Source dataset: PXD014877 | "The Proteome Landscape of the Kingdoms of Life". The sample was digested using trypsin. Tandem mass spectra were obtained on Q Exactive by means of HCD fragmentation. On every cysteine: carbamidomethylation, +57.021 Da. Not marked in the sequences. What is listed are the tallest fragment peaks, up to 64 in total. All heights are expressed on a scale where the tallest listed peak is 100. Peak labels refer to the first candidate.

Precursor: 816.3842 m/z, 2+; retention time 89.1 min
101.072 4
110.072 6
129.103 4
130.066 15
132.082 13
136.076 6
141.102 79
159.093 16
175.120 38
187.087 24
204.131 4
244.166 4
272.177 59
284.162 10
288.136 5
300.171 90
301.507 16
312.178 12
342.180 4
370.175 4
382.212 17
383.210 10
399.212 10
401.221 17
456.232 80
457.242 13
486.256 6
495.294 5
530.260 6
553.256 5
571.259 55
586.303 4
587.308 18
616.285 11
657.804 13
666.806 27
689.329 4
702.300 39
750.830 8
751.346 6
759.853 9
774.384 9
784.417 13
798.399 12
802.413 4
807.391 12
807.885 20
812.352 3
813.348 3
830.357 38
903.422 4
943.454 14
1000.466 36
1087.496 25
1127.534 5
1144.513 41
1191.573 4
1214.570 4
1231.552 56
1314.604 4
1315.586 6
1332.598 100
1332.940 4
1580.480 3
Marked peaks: 175.120 y1 +R; 312.178 y2 +H; 399.212 y3 +S; 456.232 y4 +G; 571.259 y5 +N(deam); 702.300 y6 +M; 830.357 y7 +Q; 943.454 y8 +L; 1000.466 y9 +G; 1087.496 y10 +S; 1144.513 y11 +G; 1231.552 y12 +S; 616.285 y12++; 1332.598 y13 +T; 666.806 y13++; 759.853 y14++ +W; 300.171 b2 +LW; 401.221 b3 +T; 689.329 b7; 802.413 b8 +L; 553.256 y5-H2O; 812.352 y7-H2O; 1314.604 y13-H2O; 1315.586 y13-NH3; 657.804 y13-H2O++; 750.830 y14-H2O++; 383.210 b3-H2O; 272.177 a2; 807.391 precursor-H2O++; 288.136 WT internal; 101.072 imm Q; 110.072 imm H; 159.093 imm W; 807.885 precursor-H2O++ iso1; 813.348 y7-H2O iso1
Putative peptide: LWTSGSGLQMN(deam)GSHR
Estimated confidence: very strong, 99%
Mods: deamidation on N11 | Theoretical neutral mass: 1630.7522 Da | Bond coverage: 14 of 14 | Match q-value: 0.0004 | Source protein: Nucleoporin NDC1 (NDC1, A0A8V1A6U4) | Residues: 554-568 | Protein's organism: Gallus gallus | Precursor neutral mass: 1630.754 Da | Order not shown by the fragments: none